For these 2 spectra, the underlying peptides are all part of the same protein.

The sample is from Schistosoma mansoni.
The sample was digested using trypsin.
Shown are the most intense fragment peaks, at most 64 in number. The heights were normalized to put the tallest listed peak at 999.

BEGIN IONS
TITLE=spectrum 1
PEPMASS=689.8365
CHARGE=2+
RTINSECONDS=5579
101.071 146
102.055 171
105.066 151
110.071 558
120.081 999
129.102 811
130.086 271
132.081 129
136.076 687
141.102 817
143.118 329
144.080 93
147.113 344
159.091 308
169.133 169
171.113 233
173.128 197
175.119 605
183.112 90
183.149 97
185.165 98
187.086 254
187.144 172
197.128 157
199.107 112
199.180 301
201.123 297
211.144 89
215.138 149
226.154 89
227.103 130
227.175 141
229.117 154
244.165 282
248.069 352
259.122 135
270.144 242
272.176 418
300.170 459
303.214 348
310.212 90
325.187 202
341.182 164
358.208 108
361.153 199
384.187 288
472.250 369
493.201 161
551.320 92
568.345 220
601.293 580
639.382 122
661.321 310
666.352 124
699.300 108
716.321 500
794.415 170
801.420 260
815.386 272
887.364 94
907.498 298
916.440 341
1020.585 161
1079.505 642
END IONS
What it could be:
1. LWYTVN[+0.9840]EAPER | 0.99
Marked peaks: 102.055 imm(E); 136.076 imm(Y); 159.091 imm(W); 175.119 y1; 272.176 a2; 300.170 b2; 384.187 y3-NH3; 472.250 y4; 601.293 y5; 699.300 y6-NH3; 716.321 y6; 815.386 y7; 916.440 y8; 1079.505 y9

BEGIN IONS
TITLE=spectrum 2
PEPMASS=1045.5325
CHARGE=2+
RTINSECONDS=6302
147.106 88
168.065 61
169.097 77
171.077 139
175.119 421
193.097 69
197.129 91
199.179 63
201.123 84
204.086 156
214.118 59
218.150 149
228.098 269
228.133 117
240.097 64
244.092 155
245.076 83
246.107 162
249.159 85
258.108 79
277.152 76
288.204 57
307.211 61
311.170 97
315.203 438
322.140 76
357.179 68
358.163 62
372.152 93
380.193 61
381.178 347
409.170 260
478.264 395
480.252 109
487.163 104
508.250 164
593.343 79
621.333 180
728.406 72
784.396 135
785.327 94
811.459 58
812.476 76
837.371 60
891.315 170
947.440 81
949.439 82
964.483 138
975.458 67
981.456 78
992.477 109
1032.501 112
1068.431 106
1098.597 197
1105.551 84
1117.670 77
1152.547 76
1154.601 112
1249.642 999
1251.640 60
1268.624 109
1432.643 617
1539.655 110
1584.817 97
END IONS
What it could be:
1. STGYVNEQILQEHIYPAK | 0.99
Marked peaks: 171.077 b2-H2O; 201.123 y2-NH3; 218.150 y2; 228.098 b3-H2O; 246.107 b3; 315.203 y3; 322.140 int. TGY; 372.152 int. NEQ; 380.193 int. EHI; 381.178 a4; 409.170 b4; 478.264 y4; 508.250 b5; 728.406 y6; 975.458 b9-NH3; 992.477 b9; 1098.597 y9; 1105.551 b10

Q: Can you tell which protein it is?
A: NADH-cytochrome b5 reductase (G4LXR9).

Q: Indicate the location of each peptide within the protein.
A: LWYTVNEAPER (238-248), STGYVNEQILQEHIYPAK (252-269).

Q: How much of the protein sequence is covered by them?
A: 29 out of 304 residues (10%).